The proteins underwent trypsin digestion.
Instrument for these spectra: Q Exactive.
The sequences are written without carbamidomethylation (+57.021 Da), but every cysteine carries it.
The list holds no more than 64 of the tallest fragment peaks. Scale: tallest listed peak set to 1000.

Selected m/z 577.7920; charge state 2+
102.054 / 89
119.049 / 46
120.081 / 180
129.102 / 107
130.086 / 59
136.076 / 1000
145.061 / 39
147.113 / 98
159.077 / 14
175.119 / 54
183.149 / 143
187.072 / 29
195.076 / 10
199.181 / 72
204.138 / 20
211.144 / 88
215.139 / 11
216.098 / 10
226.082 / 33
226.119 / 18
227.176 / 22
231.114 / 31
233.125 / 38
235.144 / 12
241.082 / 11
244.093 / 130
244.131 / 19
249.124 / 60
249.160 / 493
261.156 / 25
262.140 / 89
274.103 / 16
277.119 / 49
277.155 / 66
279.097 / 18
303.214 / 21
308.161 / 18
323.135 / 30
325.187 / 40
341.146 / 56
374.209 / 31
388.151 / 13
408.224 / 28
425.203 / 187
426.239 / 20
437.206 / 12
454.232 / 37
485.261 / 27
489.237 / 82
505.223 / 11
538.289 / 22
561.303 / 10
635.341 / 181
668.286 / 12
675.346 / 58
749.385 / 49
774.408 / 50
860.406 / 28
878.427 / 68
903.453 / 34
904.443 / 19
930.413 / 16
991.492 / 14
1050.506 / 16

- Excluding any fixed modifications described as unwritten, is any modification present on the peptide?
  None to report.

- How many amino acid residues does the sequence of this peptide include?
  Its length is 9 residues.

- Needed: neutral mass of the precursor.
  From (m/z − 1.00728) × 2 we get 1153.569 Da.

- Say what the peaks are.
  102.054 (Imm-E); 129.102 (y1-H2O+); 130.086 (y1-NH3+); 136.076 (Imm-Y); 147.113 (y1+); 183.149 (internal PI-CO); 211.144 (internal PI); 216.098 (internal EN-CO); 226.082 (internal EN-H2O); 244.093 (internal EN); 244.131 (y2-H2O+); 249.160 (a2+); 262.140 (y2+); 277.155 (b2+); 279.097 (internal YD); 323.135 (internal ENP-H2O); 325.187 (internal NPI); 341.146 (internal ENP); 374.209 (internal PIY); 425.203 (y3+); 454.232 (internal IENP); 489.237 (internal PIYD); 538.289 (y4+); 635.341 (y5+); 749.385 (y6+); 878.427 (y7+)

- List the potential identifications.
  YIENPIYDK (99%)
Likely interfering peptide: SGEEFEFEVNEEKR, charge 3, m/z 576.93; its peaks: 145.061 (b2+); 175.119 (y1+); 274.103 (b3+); 303.214 (y2+); 561.303 (y4+); 675.346 (y5+); 774.408 (y6+); 903.453 (y7+)